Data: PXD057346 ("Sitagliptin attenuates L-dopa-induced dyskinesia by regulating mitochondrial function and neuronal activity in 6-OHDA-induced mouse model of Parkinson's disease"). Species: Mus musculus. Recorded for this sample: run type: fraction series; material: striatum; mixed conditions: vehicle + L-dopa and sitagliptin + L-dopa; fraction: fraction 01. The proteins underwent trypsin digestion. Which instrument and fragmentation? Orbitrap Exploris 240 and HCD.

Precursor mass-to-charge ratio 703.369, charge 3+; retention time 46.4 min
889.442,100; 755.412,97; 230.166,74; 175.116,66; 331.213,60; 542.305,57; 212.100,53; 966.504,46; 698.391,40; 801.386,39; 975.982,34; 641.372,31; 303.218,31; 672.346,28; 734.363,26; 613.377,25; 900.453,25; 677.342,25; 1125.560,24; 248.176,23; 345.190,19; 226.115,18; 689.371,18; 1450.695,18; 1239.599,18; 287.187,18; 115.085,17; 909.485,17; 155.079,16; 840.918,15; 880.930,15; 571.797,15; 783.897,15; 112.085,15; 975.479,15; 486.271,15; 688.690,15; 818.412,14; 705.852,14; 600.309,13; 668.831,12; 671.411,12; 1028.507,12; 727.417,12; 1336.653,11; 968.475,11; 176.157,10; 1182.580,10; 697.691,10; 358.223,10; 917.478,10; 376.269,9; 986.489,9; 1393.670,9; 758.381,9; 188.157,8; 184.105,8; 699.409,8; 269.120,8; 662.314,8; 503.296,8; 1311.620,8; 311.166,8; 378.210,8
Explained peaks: immonium R-NH3 (112.085); int(GP) (155.079); y(1) (175.116); int(PN-CO) (184.105); int(PN) (212.100); int(PQ) (226.115); tag ion (230.166); int(GGPG) (269.120); a(1) (303.218); int(PNV) (311.166); b(1) (331.213); y(5)^2+ (345.190); y(4)-NH3 (486.271); y(4) (503.296); b(3) (542.305); y(9)^2+ (571.797); y(10)^2+ (600.309); a(4) (613.377); b(4) (641.372); y(12)-NH3^2+ (668.831); y(5)-NH3 (672.346); y(12)^2+ (677.342); y(5) (689.371); p-NH3^3+ (697.691); b(5) (698.391); y(13)^2+ (705.852); a(6) (727.417); y(14)^2+ (734.363); b(6) (755.412); y(15)^2+ (783.897); y(6)-NH3 (801.386); y(6) (818.412); y(16)^2+ (840.918); y(17)-NH3^2+ (880.930); y(17)^2+ (889.442); y(7)-NH3 (900.453); b(8) (909.485); y(7) (917.478); b(9) (966.504); y(8)-NH3 (1028.507); y(9)-NH3 (1125.560); y(10)-NH3 (1182.580); y(11)-NH3 (1239.599); y(12)-NH3 (1336.653); y(13)-NH3 (1393.670); y(14)-NH3 (1450.695)
Match: [TMT6plex]-TPNVGGPGGPQVEWTARR, confident, 99%
Formula: C89[13C]4H147N28[15N]O27
Calculated monoisotopic mass: 2107.1126 Da
Explained intensity: 84%
Protein: Myosin-14 (Myh14, Q6URW6)
Position in protein: 33-50
Observed mass: 2107.085 Da
Order taken from the database: P7-G8, P10-Q11, T15-R17